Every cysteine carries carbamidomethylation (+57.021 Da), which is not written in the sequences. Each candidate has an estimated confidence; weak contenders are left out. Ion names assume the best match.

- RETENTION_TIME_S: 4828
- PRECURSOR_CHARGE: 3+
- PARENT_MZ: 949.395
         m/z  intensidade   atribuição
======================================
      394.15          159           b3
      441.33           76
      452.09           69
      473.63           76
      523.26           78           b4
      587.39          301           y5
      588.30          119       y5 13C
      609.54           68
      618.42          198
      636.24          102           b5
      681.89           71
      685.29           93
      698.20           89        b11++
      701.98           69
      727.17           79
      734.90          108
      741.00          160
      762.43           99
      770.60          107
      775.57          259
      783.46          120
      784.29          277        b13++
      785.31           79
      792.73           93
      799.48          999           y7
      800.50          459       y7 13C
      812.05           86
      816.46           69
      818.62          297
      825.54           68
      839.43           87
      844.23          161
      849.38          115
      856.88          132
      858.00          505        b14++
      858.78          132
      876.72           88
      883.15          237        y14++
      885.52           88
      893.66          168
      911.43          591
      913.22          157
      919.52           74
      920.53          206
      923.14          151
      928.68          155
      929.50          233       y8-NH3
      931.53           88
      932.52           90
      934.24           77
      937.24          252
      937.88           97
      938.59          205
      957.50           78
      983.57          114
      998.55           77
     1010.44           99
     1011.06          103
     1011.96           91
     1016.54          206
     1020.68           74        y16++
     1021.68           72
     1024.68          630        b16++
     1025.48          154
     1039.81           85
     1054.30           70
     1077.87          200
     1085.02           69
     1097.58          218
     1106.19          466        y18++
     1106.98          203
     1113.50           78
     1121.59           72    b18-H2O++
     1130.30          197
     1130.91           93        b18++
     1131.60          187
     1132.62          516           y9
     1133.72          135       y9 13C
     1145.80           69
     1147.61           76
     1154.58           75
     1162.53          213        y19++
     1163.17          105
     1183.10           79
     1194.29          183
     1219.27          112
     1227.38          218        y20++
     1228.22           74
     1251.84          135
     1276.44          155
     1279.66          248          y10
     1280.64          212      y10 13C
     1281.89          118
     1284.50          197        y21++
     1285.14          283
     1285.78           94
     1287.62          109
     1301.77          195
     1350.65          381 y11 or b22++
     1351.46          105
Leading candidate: DYDELGNQFDCTAFWFPDNQVVK + a calcium ion in place of two protons (+37.947 Da) (site open) [90%]
Source protein: Large ribosomal subunit protein uL3m (Tb03.5L5.850, Q580R4); Taxon: Trypanosoma brucei

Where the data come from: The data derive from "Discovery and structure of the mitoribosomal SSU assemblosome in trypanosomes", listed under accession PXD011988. Biological source: Trypanosoma brucei brucei TREU927. Conditions of this sample: strain: TREU927; material: affinity-purified mitoribosomal small subunit assembly intermediate. Digestion was done with trypsin. Which instrument? LTQ Orbitrap Elite. Fragment m/z values are accurate only to about 0.5.